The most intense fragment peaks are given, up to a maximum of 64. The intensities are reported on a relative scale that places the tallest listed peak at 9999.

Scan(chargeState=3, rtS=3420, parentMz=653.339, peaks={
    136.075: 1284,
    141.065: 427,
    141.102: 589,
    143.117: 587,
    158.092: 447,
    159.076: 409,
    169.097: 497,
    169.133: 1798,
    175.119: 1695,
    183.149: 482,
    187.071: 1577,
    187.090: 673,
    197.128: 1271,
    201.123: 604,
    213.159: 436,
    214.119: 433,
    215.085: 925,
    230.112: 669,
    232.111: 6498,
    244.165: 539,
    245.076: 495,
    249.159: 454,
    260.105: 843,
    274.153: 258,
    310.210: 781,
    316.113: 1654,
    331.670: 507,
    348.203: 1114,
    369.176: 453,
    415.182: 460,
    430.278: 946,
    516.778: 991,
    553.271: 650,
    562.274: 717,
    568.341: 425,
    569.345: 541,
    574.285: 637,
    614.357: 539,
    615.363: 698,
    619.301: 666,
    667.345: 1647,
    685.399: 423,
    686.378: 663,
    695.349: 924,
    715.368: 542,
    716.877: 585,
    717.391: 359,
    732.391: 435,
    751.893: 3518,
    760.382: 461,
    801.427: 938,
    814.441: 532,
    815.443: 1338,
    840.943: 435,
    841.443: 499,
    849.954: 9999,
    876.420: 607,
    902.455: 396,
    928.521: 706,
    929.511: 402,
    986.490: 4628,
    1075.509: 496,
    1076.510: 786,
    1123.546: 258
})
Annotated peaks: int(AS-H2O) (141.065) | y1-NH3 (158.092) | int(AS) (159.076) | int(VP-CO) (169.133) | y1 (175.119) | int(VP) (197.128) | int(VL) (213.159) | a2 (232.111) | int(ED) (245.076) | b2 (260.105) | int(PVL) (310.210) | y9++ (516.778) | y10++ (574.285) | y12++ (695.349) | y13++ (751.893) | y14++ (801.427) | y15-H2O++ (840.943) | y15-NH3++ (841.443) | y15++ (849.954)
Shortlist: {"C(+57.02)VPVLLEDREEASTALR": 0.90}
Elemental formula: C82H140N24O29S
Calculated mass: 1956.9939 Da
Explained intensity: 49%
Bond coverage: 7 of 16
Protein: Dynein heavy chain, cytoplasmic (DPMN_093307, A0A9D4R1R3)
Location: 31-47

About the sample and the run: Sample source (organism): Dreissena polymorpha. Proteins were cut into peptides with trypsin. Source instrument: Q Exactive.